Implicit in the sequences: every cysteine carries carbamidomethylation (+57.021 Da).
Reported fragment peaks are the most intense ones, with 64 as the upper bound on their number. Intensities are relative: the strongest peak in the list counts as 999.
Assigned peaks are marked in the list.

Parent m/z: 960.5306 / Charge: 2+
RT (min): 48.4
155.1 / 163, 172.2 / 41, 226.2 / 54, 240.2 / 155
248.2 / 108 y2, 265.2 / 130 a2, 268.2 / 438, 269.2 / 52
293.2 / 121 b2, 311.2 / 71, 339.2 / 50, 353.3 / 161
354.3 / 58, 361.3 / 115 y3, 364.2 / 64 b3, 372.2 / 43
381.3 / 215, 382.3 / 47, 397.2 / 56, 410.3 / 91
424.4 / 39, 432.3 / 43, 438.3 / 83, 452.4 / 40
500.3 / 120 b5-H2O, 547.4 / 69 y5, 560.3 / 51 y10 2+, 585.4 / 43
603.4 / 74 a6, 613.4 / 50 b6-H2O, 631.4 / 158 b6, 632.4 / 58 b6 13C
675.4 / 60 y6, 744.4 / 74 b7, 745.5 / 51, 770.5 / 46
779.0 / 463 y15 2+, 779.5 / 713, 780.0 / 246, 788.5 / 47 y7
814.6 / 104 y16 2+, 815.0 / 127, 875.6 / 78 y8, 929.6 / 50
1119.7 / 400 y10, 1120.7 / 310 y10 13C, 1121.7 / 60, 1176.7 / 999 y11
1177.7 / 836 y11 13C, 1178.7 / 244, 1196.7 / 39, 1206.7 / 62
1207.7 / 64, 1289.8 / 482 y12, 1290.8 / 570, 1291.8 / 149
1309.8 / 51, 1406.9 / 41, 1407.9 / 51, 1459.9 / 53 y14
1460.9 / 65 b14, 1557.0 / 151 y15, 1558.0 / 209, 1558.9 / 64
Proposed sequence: EYAPGIIGPFSLQSVITK
Confidence: 0.99
Modified residues: none; Molecular formula: C90H142N20O26; Monoisotopic mass: 1919.0404 Da; Bonds covered: 13 of 17; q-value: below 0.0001; Protein match: IMP biosynthesis enzyme PurP domain protein (Nmar_0770, A9A5F5); Species: Nitrosopumilus maritimus; Residues whose order the peaks leave open: E1-Y2, G5-I6, P9-F10, T17-K18

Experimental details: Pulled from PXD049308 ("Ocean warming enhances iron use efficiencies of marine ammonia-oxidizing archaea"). The sample was obtained from Nitrosopumilus maritimus SCM1. Proteins were subjected to digestion with trypsin. Measurements were performed with Orbitrap Fusion as the instrument. The fragment scans are low resolution (about ±0.5 m/z).